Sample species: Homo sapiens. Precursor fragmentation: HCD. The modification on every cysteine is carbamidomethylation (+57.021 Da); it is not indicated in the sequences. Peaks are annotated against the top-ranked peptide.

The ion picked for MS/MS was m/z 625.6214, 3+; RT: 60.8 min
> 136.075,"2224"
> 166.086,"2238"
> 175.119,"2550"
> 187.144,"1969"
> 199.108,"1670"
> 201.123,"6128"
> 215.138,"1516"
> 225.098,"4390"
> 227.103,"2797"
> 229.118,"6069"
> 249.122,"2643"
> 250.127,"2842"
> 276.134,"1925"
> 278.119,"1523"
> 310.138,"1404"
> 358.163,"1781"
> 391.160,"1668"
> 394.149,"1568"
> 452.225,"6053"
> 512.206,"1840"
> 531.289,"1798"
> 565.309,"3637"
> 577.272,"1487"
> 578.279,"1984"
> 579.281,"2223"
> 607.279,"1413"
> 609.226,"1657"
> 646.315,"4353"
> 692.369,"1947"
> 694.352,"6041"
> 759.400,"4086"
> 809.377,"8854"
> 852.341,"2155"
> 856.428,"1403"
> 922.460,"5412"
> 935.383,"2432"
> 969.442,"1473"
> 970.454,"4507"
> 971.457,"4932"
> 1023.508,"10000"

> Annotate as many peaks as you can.
y8 = 1023.508, y6 = 809.377, int. LD-CO = 201.123, int. LD = 229.118, y3 = 452.225, y5 = 694.352, y7 = 922.460, b2 = 225.098, y4 = 565.309, int. PE = 227.103, y1 = 175.119, b9-H2O = 935.383, Imm-Y = 136.075, b8 = 852.341, int. TL-CO = 187.144, b5 = 512.206, int. LDE = 358.163, int. PE-CO = 199.108, b6-NH3 = 609.226, int. TL = 215.138

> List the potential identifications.
1. SHSAENPETLDEIYNR [high]